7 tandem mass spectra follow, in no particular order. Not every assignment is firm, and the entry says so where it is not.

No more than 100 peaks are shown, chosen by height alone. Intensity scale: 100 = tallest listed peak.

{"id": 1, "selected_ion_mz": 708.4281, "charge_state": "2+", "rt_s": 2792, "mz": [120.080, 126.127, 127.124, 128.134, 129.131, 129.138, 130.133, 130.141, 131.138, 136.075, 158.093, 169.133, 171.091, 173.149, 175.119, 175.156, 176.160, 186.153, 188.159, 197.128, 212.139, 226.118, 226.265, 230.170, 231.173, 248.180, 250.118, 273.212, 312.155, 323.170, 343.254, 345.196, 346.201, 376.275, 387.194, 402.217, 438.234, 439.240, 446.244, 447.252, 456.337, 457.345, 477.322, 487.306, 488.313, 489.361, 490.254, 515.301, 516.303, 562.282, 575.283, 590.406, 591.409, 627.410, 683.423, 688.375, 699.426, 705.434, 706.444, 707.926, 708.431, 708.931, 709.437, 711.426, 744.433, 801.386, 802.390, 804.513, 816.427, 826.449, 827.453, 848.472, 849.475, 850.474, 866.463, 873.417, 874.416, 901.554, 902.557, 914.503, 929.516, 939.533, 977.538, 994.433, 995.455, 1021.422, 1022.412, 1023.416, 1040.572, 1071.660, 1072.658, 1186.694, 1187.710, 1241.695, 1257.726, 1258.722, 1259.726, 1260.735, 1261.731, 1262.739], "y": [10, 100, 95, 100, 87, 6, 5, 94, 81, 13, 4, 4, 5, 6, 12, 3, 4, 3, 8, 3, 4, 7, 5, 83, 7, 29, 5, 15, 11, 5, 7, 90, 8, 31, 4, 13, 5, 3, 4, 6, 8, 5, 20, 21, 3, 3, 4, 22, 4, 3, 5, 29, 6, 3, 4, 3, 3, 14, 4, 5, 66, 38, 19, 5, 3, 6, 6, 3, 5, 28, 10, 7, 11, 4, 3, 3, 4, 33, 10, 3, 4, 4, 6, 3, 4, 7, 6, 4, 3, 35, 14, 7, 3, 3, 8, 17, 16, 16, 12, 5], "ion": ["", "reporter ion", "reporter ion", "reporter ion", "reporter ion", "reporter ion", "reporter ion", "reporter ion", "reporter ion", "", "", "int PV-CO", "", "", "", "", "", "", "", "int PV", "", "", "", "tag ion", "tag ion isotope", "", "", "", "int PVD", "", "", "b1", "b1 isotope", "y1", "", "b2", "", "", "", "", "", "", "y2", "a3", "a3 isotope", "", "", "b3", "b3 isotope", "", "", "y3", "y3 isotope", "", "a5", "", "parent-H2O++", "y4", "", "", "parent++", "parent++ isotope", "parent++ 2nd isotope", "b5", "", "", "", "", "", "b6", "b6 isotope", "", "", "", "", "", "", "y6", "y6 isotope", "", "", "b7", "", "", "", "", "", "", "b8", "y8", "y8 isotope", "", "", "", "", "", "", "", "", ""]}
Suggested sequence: [TMT6plex]-N[Deamidated]GLPVDITK[TMT6plex] [near certain]

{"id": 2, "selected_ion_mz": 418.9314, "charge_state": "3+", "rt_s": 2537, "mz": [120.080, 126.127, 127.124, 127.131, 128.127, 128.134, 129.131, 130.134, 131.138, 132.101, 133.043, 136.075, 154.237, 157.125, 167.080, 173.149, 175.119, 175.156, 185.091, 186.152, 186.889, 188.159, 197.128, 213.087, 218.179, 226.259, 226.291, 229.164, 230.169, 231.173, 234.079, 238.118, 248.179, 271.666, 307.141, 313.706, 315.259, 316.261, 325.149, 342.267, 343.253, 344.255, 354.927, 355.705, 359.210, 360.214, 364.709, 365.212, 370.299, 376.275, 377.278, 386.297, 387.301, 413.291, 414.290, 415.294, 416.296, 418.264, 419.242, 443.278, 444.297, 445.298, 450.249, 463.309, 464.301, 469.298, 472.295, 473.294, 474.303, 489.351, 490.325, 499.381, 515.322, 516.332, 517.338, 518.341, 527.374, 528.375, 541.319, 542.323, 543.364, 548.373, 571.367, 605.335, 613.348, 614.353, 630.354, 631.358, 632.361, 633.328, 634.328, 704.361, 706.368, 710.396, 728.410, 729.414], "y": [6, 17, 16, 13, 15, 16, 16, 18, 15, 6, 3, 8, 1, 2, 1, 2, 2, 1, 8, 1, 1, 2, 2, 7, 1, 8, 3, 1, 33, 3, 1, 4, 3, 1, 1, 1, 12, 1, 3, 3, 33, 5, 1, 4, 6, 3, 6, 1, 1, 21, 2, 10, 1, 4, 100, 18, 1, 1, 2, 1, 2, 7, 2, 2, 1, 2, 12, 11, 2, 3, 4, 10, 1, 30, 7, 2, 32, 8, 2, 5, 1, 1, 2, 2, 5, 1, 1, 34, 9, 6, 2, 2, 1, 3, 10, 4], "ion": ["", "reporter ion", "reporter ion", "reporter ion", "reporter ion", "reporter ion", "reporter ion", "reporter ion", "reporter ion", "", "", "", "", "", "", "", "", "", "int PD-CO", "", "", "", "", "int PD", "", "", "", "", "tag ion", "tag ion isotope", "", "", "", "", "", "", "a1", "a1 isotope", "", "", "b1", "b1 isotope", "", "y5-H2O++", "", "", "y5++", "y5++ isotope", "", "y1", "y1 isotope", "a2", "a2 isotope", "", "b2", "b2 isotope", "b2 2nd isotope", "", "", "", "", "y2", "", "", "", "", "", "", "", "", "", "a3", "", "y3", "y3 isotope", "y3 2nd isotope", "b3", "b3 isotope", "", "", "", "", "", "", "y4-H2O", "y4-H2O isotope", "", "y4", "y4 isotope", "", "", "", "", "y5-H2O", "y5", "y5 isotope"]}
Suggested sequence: [TMT6plex]-IAIPDAS[Dehydrated]K[TMT6plex] [very likely]

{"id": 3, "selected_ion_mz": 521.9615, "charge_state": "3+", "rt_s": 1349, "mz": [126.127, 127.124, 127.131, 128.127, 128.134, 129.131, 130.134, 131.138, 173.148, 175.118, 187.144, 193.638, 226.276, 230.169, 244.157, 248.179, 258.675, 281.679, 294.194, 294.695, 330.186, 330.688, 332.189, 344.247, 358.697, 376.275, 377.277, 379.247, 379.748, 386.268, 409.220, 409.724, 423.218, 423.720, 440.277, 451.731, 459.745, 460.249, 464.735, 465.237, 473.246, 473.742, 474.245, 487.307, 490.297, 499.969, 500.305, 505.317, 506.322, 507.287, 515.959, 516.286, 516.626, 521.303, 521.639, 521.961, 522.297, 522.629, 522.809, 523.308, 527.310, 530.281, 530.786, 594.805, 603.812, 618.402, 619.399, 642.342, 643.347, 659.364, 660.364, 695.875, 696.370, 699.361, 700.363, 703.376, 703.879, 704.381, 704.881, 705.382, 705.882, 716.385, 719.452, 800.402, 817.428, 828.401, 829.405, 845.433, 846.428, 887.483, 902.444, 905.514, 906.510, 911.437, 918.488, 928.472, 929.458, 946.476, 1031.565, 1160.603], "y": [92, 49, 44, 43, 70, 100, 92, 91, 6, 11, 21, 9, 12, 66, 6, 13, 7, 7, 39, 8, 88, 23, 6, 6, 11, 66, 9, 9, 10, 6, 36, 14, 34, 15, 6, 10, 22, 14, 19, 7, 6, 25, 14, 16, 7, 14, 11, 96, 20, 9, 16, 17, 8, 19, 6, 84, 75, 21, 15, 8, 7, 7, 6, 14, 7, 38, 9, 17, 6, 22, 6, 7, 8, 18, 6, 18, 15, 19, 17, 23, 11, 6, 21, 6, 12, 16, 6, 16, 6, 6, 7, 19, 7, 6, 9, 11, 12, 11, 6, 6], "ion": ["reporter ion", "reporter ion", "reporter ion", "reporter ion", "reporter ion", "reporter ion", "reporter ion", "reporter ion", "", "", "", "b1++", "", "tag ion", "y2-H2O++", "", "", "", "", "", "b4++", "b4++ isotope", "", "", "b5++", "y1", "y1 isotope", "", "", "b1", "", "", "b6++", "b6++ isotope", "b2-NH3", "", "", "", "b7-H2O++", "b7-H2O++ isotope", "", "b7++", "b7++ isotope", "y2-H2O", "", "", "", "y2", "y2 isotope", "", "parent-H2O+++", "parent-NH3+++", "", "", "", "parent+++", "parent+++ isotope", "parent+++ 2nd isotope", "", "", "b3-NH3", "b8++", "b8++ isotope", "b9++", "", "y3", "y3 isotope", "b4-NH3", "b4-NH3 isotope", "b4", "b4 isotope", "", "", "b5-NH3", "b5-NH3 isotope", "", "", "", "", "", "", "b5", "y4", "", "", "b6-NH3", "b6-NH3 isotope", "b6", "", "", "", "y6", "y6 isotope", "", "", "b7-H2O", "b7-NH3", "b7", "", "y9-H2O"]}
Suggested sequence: [TMT6plex]-RASN[Deamidated]GETLEK[TMT6plex] [near certain]

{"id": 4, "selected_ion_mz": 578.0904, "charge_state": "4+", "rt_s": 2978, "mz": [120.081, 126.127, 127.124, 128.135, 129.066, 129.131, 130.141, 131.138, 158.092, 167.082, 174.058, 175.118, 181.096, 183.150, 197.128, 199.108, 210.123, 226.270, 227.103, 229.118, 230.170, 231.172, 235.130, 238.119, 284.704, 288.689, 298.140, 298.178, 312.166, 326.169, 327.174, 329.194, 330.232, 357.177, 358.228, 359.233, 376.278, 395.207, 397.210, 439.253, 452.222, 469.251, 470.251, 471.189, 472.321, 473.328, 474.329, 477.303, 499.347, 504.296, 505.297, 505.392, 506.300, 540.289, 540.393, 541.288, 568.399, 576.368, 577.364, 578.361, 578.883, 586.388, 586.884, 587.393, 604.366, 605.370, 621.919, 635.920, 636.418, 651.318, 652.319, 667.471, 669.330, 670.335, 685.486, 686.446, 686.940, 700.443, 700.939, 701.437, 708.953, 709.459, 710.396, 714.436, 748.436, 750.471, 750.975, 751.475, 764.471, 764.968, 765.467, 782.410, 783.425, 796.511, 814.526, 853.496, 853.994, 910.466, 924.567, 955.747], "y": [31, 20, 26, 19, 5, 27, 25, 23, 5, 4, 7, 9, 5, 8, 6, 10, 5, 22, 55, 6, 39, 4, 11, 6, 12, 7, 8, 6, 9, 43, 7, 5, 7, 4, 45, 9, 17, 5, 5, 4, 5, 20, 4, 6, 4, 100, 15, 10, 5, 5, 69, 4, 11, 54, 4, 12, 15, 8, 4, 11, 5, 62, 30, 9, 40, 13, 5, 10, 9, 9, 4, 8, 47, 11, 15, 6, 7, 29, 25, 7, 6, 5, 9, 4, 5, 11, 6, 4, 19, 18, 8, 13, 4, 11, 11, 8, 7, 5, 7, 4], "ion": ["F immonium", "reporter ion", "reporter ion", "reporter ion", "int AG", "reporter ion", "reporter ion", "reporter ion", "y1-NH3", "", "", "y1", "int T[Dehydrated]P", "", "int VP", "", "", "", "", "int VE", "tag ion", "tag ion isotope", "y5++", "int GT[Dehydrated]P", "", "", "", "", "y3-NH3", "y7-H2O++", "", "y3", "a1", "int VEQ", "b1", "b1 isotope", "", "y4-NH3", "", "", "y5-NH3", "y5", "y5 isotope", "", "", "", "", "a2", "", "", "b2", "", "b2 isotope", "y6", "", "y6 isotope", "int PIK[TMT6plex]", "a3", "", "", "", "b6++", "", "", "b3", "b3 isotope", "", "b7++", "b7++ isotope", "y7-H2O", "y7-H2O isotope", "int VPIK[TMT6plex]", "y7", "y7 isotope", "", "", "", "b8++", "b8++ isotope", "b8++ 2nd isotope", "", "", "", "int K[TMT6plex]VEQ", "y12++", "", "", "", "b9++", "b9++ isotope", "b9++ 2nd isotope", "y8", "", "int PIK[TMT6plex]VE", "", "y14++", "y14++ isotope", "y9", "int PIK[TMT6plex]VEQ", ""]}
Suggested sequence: [TMT6plex]-QFVPIK[TMT6plex]VEQIEAGT[Dehydrated]PGR [very likely]

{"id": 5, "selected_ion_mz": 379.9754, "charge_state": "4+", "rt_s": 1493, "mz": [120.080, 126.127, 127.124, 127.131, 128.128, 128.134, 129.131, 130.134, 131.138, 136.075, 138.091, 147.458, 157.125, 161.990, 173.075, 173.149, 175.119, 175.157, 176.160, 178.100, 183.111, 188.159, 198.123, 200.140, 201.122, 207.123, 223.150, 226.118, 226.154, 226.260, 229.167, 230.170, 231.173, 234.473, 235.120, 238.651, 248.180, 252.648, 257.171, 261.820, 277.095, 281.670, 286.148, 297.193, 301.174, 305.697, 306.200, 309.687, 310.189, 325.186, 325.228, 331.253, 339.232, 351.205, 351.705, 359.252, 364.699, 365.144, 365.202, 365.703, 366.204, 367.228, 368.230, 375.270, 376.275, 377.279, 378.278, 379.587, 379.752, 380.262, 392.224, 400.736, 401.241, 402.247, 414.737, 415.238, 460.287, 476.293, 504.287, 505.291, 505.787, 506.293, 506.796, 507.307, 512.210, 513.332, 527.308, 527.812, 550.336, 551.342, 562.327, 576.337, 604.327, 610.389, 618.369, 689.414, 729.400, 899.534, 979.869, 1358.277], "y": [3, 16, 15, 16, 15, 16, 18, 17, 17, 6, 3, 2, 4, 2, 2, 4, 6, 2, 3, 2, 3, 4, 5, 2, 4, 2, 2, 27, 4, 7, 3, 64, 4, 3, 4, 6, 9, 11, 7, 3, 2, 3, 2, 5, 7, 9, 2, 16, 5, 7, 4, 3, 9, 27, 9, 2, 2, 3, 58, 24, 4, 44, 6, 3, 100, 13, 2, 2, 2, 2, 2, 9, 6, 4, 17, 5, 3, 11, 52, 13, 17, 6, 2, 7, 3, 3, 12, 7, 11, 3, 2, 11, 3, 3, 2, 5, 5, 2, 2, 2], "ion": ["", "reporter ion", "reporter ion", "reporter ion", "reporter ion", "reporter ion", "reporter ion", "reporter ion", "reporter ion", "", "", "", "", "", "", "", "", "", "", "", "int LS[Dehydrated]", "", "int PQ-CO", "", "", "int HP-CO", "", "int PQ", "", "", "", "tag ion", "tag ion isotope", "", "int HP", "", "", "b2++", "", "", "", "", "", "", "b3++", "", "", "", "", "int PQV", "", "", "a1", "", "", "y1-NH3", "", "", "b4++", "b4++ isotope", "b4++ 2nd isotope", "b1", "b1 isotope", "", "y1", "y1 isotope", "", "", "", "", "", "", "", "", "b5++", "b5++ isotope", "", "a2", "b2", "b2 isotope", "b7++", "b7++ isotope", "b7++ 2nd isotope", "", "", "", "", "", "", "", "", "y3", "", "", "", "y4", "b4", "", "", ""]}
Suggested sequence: [TMT6plex]-HHPQVLS[Dehydrated]MK[TMT6plex] [very likely]

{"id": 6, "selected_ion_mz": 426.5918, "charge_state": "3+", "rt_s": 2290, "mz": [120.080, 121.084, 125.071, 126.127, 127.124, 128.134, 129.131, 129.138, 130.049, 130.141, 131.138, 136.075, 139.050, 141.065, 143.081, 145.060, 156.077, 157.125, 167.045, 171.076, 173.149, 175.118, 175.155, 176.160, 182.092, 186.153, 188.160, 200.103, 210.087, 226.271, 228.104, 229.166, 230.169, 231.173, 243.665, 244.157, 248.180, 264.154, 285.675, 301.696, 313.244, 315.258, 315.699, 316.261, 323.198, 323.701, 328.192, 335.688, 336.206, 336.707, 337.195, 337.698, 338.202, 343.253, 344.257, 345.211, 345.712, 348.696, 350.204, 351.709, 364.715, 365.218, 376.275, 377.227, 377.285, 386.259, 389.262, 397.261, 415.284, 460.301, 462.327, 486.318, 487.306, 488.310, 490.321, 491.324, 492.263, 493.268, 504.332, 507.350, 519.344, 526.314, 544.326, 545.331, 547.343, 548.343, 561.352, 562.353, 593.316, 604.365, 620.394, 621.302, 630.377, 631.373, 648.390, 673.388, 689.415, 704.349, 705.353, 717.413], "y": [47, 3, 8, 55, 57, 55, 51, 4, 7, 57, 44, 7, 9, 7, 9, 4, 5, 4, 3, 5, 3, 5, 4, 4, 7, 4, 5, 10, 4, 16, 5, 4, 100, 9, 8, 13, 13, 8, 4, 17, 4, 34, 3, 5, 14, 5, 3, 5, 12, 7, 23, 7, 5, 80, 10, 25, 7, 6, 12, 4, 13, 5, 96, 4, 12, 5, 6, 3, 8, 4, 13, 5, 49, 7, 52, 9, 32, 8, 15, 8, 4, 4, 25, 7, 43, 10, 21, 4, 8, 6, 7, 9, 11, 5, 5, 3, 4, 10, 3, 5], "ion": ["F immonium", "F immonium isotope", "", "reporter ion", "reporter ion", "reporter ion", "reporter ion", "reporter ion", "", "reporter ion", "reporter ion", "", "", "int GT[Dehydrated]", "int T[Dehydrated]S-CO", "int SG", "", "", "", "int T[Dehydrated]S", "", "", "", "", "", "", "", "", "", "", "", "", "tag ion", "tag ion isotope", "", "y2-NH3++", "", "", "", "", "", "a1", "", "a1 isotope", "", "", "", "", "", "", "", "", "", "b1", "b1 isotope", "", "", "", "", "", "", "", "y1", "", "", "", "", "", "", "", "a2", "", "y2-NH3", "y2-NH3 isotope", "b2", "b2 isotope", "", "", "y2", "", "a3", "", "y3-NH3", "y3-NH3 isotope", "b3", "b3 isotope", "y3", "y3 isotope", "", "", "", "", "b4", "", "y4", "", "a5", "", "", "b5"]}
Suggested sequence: [TMT6plex]-LFGT[Dehydrated]SGQK[TMT6plex] [toss-up] or [TMT6plex]-LFGTS[Dehydrated]GQK[TMT6plex] [toss-up]

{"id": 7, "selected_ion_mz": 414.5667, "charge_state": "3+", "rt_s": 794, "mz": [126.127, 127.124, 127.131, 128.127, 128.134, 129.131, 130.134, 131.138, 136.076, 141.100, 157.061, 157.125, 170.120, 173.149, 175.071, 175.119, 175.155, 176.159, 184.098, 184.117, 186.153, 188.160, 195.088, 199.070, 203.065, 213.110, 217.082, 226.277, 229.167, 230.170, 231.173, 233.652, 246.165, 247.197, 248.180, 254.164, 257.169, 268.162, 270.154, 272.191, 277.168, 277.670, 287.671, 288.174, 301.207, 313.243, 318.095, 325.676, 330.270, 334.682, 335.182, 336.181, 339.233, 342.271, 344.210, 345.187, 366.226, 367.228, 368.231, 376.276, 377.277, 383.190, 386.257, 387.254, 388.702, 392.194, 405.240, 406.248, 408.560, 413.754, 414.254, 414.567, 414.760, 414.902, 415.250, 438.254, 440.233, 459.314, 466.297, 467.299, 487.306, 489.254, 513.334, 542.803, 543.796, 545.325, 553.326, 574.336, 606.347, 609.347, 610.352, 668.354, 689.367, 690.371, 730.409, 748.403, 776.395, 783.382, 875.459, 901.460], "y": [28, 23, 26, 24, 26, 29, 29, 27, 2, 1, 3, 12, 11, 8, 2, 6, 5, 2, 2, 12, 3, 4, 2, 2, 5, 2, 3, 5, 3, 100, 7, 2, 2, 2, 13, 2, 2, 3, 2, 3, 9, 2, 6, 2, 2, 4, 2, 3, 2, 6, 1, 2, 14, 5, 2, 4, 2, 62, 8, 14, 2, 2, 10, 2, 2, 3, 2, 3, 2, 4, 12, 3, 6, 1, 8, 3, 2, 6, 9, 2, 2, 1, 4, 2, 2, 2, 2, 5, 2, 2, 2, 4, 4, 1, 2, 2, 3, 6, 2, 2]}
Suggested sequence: no confident match

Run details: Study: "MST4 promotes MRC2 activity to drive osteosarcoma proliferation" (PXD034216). Source species: Homo sapiens. The study examines how the kinase MST4 drives osteosarcoma cell proliferation. SaOS-2 osteosarcoma cells overexpressing MST4 were compared with empty-vector control cells (three dish replicates each) by TMT-labelled quantitative proteomics, with follow-up PRM validation and siRNA knockdown of candidate proteins. Sample details: strain: SaOS-2; material: osteosarcoma cells; tmt mix: MST4 overexpression and empty vector control, three replicates each. Peptides were produced with trypsin as the protease. Instrument: Orbitrap Fusion (fragmentation by HCD).